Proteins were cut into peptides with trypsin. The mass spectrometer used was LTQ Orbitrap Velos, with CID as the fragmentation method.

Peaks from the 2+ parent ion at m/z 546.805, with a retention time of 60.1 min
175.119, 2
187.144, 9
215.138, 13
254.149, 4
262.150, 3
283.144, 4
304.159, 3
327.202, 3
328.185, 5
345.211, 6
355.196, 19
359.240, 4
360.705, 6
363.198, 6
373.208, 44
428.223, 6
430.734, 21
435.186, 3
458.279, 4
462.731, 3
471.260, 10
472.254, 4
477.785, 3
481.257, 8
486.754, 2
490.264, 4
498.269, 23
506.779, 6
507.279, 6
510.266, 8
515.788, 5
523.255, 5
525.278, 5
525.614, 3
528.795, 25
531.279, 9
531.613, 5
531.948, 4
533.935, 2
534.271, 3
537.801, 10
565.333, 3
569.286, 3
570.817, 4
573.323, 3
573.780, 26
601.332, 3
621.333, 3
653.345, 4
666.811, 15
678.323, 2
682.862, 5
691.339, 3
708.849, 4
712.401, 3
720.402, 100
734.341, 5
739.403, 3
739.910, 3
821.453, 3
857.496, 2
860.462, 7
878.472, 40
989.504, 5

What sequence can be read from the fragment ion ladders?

The precursor ion (m/z 546.805, charge 2+) has a neutral mass of 1091.595 Da.

y series (read from the C-terminus; start 19.018, water plus a proton):
y1 175.119: +156.101 = R
y2 262.150: +87.031 = S
y3 363.198: +101.048 = T
y4 510.266: +147.068 = F
y6 720.402: +210.136 = possibly L/I + P
y7 821.453: +101.051 = T
y8 878.472: +57.019 = G
From: last y ion; to: whole peptide (MH+); difference: 214.13 = possibly L/I + T

For the b series, read from the N-terminus and start from a proton (1.007):
b2 215.138: +214.131 = possibly L/I + T
b4 373.208: +158.070 = possibly A + S, or G + T

Combined: {214.131}GT{210.136}FTSR. These steps give only the mass of each gap.

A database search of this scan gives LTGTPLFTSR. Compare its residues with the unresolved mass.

214.131: LT, 214.132 by calculation
210.136: PL, 210.137 by calculation
Whole peptide: calculated 1091.598 Da, measured 1091.595.

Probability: 0.99
Peak labels:
ion	m/z
y1	175.12
a2	187.14
b2	215.14
b3-H2O	254.15
y2	262.15
a4	345.21
b4-H2O	355.20
y6(2+)	360.71
y3	363.20
b4	373.21
y8-H2O(2+)	430.73
y9-H2O(2+)	481.26
y9(2+)	490.26
y4	510.27
prec-H2O(2+)	537.80
b6-H2O	565.33
b7-H2O	712.40
y6	720.40
y7	821.45
y8-H2O	860.46
y8	878.47